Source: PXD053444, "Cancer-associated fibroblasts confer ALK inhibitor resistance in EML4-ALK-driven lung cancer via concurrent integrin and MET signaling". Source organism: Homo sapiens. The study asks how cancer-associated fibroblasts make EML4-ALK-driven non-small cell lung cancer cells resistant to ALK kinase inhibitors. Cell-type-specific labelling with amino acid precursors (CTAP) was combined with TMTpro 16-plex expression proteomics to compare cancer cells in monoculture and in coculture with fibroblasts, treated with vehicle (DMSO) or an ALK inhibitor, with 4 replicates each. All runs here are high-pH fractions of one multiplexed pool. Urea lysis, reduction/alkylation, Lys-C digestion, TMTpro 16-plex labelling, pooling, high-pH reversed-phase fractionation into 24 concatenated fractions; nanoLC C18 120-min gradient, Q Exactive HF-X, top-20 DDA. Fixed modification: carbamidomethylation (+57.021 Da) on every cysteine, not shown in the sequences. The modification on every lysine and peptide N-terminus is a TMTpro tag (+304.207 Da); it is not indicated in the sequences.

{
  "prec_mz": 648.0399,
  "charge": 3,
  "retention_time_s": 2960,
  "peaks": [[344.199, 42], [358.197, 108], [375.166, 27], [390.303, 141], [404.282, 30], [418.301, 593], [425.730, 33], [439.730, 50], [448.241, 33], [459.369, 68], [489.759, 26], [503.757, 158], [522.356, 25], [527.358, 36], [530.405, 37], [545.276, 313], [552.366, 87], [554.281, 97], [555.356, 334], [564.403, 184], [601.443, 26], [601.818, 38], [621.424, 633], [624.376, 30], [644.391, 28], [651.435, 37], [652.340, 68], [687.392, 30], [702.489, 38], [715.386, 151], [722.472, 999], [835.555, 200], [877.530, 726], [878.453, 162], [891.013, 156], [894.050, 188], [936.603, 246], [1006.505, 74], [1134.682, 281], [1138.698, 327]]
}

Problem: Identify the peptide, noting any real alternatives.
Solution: LHCYQTLTGIK 99%

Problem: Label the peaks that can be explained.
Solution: 358.197: b3++; 390.303: a1+; 418.301: b1+; 439.730: b4++; 503.757: b5++; 527.358: a2+; 545.276: b6-H2O++; 554.281: b6++; 555.356: b2+; 564.403: y2+; 601.818: b7-H2O++; 621.424: y3+; 652.340: b8-H2O++; 687.392: a3+; 715.386: b3+; 722.472: y4+; 835.555: y5+; 878.453: b4+; 936.603: y6+; 1006.505: b5+

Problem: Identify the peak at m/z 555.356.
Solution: m/z 555.356: b2+, the first 2 residues (LH), charge 1+.